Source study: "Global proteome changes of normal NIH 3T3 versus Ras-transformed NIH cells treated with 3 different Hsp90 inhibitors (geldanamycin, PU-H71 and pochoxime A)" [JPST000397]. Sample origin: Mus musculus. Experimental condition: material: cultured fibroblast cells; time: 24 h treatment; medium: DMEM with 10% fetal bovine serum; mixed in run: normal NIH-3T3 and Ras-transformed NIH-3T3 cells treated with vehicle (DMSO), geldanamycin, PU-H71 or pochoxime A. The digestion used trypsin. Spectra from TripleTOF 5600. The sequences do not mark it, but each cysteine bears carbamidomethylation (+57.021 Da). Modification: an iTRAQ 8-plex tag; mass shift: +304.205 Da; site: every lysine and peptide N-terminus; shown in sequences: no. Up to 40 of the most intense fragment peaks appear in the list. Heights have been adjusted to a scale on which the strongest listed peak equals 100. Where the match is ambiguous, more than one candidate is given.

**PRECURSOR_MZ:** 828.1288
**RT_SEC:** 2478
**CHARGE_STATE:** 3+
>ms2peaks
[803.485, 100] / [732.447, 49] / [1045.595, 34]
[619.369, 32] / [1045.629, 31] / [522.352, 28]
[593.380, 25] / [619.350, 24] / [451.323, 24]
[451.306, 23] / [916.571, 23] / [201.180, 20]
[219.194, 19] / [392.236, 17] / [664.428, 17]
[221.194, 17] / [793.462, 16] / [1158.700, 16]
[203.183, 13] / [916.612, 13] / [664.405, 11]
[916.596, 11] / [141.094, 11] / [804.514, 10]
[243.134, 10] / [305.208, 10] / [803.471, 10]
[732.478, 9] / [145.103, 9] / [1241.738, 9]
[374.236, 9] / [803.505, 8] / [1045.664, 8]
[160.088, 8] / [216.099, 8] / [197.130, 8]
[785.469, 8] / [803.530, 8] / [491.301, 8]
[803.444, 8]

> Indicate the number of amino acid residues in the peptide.
A total of 18 residues.

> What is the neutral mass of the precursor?
First m/z − 1.00728, then × 3: 2481.365 Da.

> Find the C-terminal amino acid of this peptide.
Residue: lysine (K).

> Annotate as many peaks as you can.
243.134  internal IE
305.208  intact tag
451.323  y1
522.352  y2
619.369  b3
664.428  y4
732.447  b4
785.469  b5-H2O
793.462  y5
803.485  b5
916.571  b6
1045.629  b7
1158.700  b8
1241.738  b9-H2O

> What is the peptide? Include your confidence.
{"SVQLAIEITTNSQEAAAK": "almost certain, 99%"}

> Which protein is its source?
Major vault protein (Mvp, Q9EQK5), residues 657 to 674.

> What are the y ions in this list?
y1, y2, y4 and y5.

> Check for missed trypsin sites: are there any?
Missed cleavages: none.

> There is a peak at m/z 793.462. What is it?
That peak, m/z 793.462, is y5: the last 5 residues (EAAAK), charge 1+.